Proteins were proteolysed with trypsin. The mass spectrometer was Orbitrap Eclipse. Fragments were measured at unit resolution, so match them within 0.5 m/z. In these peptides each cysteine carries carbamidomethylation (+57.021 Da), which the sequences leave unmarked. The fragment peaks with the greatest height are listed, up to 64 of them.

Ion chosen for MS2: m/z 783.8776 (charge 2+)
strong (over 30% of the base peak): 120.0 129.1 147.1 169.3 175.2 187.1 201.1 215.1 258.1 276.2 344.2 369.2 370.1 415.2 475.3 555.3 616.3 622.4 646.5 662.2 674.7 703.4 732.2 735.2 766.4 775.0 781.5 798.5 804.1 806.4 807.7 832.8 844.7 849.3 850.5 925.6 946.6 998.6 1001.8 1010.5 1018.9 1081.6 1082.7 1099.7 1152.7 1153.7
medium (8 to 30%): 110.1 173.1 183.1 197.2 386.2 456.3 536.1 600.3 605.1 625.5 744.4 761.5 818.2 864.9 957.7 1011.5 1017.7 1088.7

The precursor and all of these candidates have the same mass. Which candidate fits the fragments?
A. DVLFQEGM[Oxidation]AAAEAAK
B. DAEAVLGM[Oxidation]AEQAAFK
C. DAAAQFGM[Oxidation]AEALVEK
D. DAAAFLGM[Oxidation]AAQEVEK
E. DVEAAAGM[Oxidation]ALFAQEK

DVEAAAGM[Oxidation]ALFAQEK, candidate E.

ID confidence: 0.99
Explained peaks:
- 120.0: immonium F
- 129.1: y1-H2O
- 147.1: y1
- 187.1: a2
- 197.2: b2-H2O
- 215.1: b2
- 276.2: y2
- 344.2: b3
- 386.2: y3-H2O
- 415.2: b4
- 475.3: y4
- 622.4: y5
- 744.4: b8-NH3
- 761.5: b8
- 775.0: p-H2O²⁺
- 806.4: y7
- 1010.5: y9
- 1011.5: y9 M+1
- 1081.6: y10
- 1082.7: y10 M+1
- 1152.7: y11